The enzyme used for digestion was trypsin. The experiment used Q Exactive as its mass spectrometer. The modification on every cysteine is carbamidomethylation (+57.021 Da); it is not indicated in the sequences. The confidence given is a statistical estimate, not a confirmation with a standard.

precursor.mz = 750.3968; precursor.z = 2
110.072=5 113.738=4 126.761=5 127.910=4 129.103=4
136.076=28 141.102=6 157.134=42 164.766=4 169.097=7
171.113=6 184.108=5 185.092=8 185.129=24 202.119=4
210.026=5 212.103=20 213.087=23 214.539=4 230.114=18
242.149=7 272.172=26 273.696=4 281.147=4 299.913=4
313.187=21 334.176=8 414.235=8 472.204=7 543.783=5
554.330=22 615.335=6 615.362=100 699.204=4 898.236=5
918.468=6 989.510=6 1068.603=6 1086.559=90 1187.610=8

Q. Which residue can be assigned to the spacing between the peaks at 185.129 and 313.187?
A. It works out to 128.058, which fits glutamine (Q) (residue mass 128.059).

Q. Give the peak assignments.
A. 272.172 [y2 +PR]; 615.362 [y5 +PFV]; 918.468 [y8 +STD]; 989.510 [y9 +A]; 1086.559 [y10 +P]; 543.783 [y10^2]; 1187.610 [y11 +T]; 185.129 [b2 +AL]; 313.187 [b3 +Q]; 414.235 [b4 +T]; 157.134 [a2]; 141.102 [internal PA-28]; 169.097 [internal PA]; 185.092 [internal DP-28]; 202.119 [internal QT-28]; 212.103 [internal QT-18]; 213.087 [internal DP]; 230.114 [internal QT]; 242.149 [internal LQ]; 472.204 [internal PASTD]

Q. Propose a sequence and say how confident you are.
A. ALQTPASTDPFVPR (0.99)

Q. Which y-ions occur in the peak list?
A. y2, y5, y8, y9, y10 and y11.

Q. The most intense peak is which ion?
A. mz=615.362; ion=y5; description=the last 5 residues (PFVPR), charge 1+

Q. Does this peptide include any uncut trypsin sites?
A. None present.